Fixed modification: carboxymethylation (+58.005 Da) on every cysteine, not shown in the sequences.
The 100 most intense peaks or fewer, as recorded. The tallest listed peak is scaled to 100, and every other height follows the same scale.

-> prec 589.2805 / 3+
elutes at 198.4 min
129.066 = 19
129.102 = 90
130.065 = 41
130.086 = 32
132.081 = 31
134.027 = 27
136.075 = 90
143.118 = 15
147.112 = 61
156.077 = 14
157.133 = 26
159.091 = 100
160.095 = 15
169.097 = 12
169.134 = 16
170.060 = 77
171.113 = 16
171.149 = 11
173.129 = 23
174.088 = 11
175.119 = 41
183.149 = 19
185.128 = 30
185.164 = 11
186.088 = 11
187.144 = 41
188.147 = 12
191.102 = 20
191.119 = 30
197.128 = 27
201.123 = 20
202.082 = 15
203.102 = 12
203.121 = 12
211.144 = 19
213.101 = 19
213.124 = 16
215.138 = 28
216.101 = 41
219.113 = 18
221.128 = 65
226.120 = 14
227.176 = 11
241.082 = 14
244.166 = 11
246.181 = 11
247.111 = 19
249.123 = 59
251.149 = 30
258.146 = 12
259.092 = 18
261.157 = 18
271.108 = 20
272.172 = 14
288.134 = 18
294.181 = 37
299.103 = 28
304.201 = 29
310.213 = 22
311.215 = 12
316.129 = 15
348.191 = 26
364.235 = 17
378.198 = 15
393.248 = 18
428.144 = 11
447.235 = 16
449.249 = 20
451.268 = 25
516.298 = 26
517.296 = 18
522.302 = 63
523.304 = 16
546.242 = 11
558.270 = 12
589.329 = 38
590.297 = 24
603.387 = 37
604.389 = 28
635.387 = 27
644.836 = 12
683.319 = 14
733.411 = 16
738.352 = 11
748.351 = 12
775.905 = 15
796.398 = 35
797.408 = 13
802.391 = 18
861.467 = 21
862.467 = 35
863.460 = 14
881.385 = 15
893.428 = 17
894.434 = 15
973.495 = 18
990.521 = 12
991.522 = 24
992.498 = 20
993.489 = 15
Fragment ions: [(175.119, "y1 +R"), (451.268, "y3 +YI"), (522.302, "y4 +A"), (635.387, "y5 +I"), (796.398, "y6 +C"), (251.149, "b2 +IH"), (364.235, "b3 +L"), (683.319, "b6 +M(ox)GD"), (881.385, "b8-H2O"), (136.075, "Imm-Y"), (523.304, "y4 iso1"), (797.408, "y6 iso1")]
First choice: IHLM(ox)GDESACIAYIR
Posterior probability: 99%
Mods: oxidation on M4
Chemical formula: C75H120N20O25S2
Mass error: +1.2 ppm
Backbone bonds with an ion: 8 of 14
Cleavage: one end was not made by the enzyme
Stretches of unproven order: I1-H2, M4-D6, E7-A9, Y13-I14

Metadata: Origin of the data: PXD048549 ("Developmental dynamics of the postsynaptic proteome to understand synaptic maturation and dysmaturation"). Organisms in this study: Callithrix jacchus and Mus musculus. Conditions of this sample: health: normal; time: adult; extract: postsynaptic density fraction. The protease used was trypsin. The instrument in this experiment was Q Exactive HF-X; ions were fragmented by HCD.